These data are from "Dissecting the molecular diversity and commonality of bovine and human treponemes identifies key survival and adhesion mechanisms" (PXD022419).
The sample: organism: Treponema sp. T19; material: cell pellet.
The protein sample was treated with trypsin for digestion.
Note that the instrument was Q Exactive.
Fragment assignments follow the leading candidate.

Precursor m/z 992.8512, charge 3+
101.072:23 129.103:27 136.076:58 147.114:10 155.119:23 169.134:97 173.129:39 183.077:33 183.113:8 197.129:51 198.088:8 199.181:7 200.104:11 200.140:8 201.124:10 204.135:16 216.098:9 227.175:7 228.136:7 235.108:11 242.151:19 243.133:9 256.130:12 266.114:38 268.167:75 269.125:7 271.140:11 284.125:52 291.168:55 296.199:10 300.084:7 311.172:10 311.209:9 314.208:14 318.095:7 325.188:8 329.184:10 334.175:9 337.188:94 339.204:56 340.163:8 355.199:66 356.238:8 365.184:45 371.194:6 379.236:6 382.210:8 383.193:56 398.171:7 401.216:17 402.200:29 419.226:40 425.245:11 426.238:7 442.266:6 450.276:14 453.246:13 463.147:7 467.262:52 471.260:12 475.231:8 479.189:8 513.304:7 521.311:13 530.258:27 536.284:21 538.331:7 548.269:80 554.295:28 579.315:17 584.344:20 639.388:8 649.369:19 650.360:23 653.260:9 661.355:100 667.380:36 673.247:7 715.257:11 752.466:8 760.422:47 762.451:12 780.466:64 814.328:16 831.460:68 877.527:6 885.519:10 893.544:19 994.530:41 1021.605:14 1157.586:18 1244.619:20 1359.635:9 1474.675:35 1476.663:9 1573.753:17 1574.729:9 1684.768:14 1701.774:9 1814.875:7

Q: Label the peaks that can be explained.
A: 101.07 imm(Q), 129.10 y1-H2O, 136.08 imm(Y), 147.11 y1, 169.13 internal-VP-CO, 173.13 internal-TV-CO, 183.08 b2, 183.11 internal-TV-H2O, 197.13 internal-VP, 198.09 internal-QS-H2O, 199.18 internal-LL-CO, 200.10 internal-AQ, 200.14 internal-QV-CO, 201.12 internal-TV, 204.14 y2, 216.10 internal-QS, 227.18 internal-LL, 228.14 internal-QV, 235.11 internal-YA, 242.15 internal-IQ, 243.13 internal-IE, 256.13 a3, 266.11 b3-H2O, 268.17 internal-PVA, 271.14 internal-AAQ, 284.13 b3, 291.17 y3, 296.20 internal-VPV, 300.08 internal-DDS-H2O, 311.17 internal-QSL-H2O, 314.21 internal-SLL, 318.10 internal-DDS, 329.18 internal-QSL, 334.18 internal-YAV, 339.20 internal-PVAA, 355.20 a4, 365.18 b4-H2O, 371.19 internal-IEQ, 383.19 b4, 398.17 internal-YYA, 401.22 y4-H2O, 402.20 y4-NH3, 419.23 y4, 442.27 internal-QSLL, 467.26 internal-PVAAQ, 530.26 y5-H2O, 548.27 y5, 554.30 internal-PVAAQS, 579.32 b6, 661.36 y6, 760.42 y7, 831.46 y8, 994.53 y9, 1157.59 y10, 1244.62 y11, 1359.64 y12, 1474.68 y13, 1573.75 y14, 1684.77 y15-NH3, 1814.88 y16

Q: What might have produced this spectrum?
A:
1. [-17.0265]-QATVPVAAQSLLIQVDDSYYAVIEQSGK | very high

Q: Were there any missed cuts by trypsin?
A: No.

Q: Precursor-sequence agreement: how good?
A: Against the calculated m/z of 992.8449, the error is +6.4 ppm.

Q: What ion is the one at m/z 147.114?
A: m/z 147.114 corresponds to y1, i.e. the last residue (K), charge 1+.